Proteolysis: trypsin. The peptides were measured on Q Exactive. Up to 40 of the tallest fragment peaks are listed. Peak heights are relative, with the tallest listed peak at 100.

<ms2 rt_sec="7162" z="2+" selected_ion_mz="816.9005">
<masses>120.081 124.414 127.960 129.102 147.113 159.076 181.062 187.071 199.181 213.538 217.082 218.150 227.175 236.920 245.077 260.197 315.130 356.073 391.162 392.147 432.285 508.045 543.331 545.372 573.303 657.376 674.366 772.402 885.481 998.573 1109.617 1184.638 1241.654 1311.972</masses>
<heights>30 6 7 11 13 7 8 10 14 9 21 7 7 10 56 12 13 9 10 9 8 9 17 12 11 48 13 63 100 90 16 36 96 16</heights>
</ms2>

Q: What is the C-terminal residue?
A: Residue: lysine (K).

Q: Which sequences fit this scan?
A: DEFGGELIDGGPWLK
Probability: 99%

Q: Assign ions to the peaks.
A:
885.481,y8+
1241.654,y12+
998.573,y9+
772.402,y7+
245.077,b2+
657.376,y6+
1184.638,y11+
120.081,immonium F
217.082,a2+
543.331,y4+
199.181,internal LI-CO
147.113,y1+
260.197,y2+
129.102,y1-H2O+
187.071,internal GE
391.162,internal EFGG
392.147,b3+
227.175,internal LI
159.076,internal GE-CO